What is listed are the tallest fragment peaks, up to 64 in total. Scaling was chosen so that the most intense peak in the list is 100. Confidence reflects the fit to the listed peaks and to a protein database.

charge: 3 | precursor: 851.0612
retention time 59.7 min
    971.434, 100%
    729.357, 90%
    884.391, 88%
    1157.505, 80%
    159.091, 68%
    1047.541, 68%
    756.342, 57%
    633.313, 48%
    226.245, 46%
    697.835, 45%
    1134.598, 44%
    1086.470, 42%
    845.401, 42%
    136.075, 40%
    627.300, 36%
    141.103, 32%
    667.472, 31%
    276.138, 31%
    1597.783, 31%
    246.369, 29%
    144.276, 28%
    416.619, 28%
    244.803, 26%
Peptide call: M(ox)KPNIEPPENVEWSGAEASM(ox)FR (prob. 0.90)
Calculated mass: 2550.1519 Da; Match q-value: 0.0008; Protein match: Histone-lysine N-methyltransferase EZH2 (EZH2, Q15910); Position in protein: 420-441; Taxon: Homo sapiens; Precursor neutral mass: 2550.162 Da; Order not fixed by the main ion series: M1-K2, P3-E6, P7-V11, G15-A16, A18-R22
Annotated peaks:
W immonium	159.091
b2	276.138
y5	627.300
b11 2+	633.313
b12 2+	697.835
b6	729.357
y6	756.342
y8	884.391
y9	971.434
y10	1157.505

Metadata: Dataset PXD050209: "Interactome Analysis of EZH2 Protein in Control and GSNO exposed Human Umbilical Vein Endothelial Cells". This one is from Homo sapiens. Experimental condition: strain: HUVEC; material: endothelial cell lysate; extract: EZH2 immunoprecipitate. The digest was prepared with trypsin. The instrument was Orbitrap Exploris 240, and the fragmentation method was HCD.